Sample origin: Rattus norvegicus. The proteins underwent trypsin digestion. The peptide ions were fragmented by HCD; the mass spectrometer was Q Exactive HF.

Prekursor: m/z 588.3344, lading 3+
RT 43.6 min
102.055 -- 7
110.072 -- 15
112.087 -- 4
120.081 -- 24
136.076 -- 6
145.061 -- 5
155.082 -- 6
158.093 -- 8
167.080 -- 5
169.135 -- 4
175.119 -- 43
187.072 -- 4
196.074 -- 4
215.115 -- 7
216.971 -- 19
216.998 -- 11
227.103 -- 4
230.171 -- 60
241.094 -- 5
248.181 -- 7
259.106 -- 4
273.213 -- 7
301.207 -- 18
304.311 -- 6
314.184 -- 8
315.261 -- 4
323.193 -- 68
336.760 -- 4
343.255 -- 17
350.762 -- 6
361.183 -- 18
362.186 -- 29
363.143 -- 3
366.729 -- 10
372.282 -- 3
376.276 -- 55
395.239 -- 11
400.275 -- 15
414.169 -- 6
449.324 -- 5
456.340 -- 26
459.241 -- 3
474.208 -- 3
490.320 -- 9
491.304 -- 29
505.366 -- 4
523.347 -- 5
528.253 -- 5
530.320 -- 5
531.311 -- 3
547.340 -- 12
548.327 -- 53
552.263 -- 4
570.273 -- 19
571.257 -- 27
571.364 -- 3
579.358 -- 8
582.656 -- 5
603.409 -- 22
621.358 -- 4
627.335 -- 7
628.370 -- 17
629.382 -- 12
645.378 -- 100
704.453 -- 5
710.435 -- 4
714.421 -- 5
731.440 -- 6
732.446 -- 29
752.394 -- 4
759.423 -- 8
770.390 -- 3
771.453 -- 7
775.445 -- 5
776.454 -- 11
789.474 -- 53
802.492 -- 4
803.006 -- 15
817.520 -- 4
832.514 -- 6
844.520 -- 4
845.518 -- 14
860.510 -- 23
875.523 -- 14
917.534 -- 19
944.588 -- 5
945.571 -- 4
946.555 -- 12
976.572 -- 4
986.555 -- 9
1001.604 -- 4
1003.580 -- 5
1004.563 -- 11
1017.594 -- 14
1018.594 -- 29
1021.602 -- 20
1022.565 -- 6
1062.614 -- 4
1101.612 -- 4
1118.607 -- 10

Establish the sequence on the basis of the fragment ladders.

Precursor m/z 588.3344, charge 3+, neutral mass 1761.981 Da.

y ions read from the C-terminal end; the starting point is water plus a proton (19.018):
y1 376.276: +357.258 = K(+229.16)
y2 491.304: +115.028 = D
y3 548.327: +57.023 = G
y4 645.378: +97.051 = P
y5 759.423: +114.045 = N
From the last y ion up to MH+: 1003.57 = residues not identified by this step

b-ion series, N-terminus onward, starting at 1.007 (a proton):
b1 343.255: +342.248 = L/I with the terminal +229.16
b2 456.340: +113.085 = L/I
b3 603.409: +147.069 = F
b4 732.446: +129.037 = E
b5 789.474: +57.028 = G
b6 860.510: +71.036 = A
b7 917.534: +57.024 = G
b8 1004.563: +87.029 = S
b9 1118.607: +114.044 = N

The match is (tmt)-LLFEGAGSNPGDK(tmt) (calculated mass 1761.967 Da). The masses do not tell L from I, so that choice is not read from the ladders.

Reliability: 0.90
Interpreted peaks:
376.276	y1
491.304	y2
548.327	y3
645.378	y4
323.193	y4 2+
759.423	y5
343.255	b1
456.340	b2
603.409	b3
732.446	b4
789.474	b5
860.510	b6
917.534	b7
1004.563	b8
1118.607	b9
530.320	y3-H2O
314.184	y4-H2O 2+
986.555	b8-H2O
315.261	a1
704.453	a4
832.514	a6
976.572	a8
582.656	prec-NH3 3+
145.061	int. GS
155.082	int. PG
187.072	int. EG
241.094	int. GSN-H2O
259.106	int. GSN
102.055	immonium E
120.081	immonium F
230.171	cleaved tag